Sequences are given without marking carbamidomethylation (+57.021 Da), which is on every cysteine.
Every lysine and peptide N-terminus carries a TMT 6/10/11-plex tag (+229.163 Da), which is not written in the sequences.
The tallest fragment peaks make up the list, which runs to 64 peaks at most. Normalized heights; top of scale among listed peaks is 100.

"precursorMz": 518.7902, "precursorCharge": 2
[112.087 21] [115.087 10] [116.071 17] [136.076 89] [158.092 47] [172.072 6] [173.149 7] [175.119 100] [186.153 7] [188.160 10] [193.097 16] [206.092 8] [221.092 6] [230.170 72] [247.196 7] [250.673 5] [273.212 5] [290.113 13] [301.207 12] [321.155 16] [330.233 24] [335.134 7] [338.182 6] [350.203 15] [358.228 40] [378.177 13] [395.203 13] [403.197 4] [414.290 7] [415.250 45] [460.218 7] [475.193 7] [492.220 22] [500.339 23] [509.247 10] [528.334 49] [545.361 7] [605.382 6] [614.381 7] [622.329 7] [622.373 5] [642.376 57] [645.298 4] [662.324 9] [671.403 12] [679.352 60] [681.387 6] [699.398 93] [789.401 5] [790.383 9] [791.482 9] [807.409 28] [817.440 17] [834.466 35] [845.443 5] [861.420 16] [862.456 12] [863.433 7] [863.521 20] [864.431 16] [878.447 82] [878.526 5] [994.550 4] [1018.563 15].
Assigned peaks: y1 +R 175.119, y2 +Y 338.182, y3 +G 395.203, y4 +N 509.247, y5 +L 622.329, y6 +G 679.352, b1 +Q 358.228, b2 +G 415.250, b3 +L 528.334, b4 +N 642.376, b5 +G 699.398, b6 +Y 862.456, y1-NH3 158.092, y2-NH3 321.155, y3-NH3 378.177, y4-NH3 492.220, y6-NH3 662.324, b5-H2O 681.387, a1 330.233, a3 500.339, a4 614.381, a5 671.403, a6 834.466, internal NG 172.072, internal GY-CO 193.097, internal GY 221.092, internal NGY 335.134, imm. R-NH3 112.087, imm. Y 136.076, whole tag 230.170
Rank 1: QGLNGYR, probability 99%
PTMs: only the fixed ones
Error: -0.6 ppm
Explained intensity: 70%
Backbone bonds with an ion: 6 of 6
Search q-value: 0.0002
Neutral mass: 1035.566 Da
Residues whose order the peaks leave open: none

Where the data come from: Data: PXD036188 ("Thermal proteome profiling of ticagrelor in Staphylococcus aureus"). Sample: Staphylococcus aureus. Two-dimensional thermal proteome profiling (temperature and ticagrelor concentration) was used to find proteins whose stability or abundance changes when Staphylococcus aureus lysate or live cells are exposed to the antiplatelet drug ticagrelor. This was part of a study of drug combinations in Gram-positive bacteria, where ticagrelor synergised with cationic antibiotics. Sample conditions: tmt mix: ticagrelor doses and temperatures (2D thermal proteome profiling). Protease: trypsin. The mass spectrometer was Q Exactive.